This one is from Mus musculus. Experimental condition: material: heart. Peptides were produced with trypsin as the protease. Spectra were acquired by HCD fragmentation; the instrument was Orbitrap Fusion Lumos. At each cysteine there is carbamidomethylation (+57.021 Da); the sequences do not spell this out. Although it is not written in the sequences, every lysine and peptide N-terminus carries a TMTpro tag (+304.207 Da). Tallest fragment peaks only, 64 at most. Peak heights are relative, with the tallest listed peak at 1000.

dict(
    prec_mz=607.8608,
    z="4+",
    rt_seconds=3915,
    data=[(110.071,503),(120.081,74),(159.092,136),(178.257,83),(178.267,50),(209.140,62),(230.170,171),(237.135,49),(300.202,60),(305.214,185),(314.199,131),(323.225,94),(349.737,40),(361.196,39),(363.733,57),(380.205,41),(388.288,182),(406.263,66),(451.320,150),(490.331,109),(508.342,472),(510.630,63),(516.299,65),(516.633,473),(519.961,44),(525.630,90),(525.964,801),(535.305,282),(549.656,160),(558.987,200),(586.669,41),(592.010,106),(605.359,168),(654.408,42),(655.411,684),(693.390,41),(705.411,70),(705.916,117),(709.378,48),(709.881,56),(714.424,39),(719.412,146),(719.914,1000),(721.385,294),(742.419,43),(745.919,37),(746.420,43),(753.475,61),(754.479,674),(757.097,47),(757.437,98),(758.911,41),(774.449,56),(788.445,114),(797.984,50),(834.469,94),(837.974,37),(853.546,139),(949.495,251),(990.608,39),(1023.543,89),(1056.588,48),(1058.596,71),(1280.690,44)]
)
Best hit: TEWLDGKHVVFGK
Confidence: almost certain
Formula: C95[13C]21H181N21[15N]6O28 | Cleavages seen: 11 of 12 | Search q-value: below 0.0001 | Taxon: Mus musculus | Residues whose order the peaks leave open: G6-K7
Explained peaks:
mz,ion
719.914,b7(2+)
525.964,b8(3+)
655.411,y3
754.479,y4
110.071,imm H
508.342,y2
721.385,b3
535.305,b2
949.495,b5
558.987,b9(3+)
305.214,whole tag
605.359,internal-DGK
451.320,y1
853.546,y5
159.092,imm W
788.445,b8(2+)
490.331,y2-H2O
592.010,b10(3+)
834.469,b4
120.081,imm F
406.263,b1
209.140,internal-HV-CO
797.984,y9(2+)
237.135,internal-HV
742.419,internal-DGKH
693.390,a3
990.608,y6
837.974,b9(2+)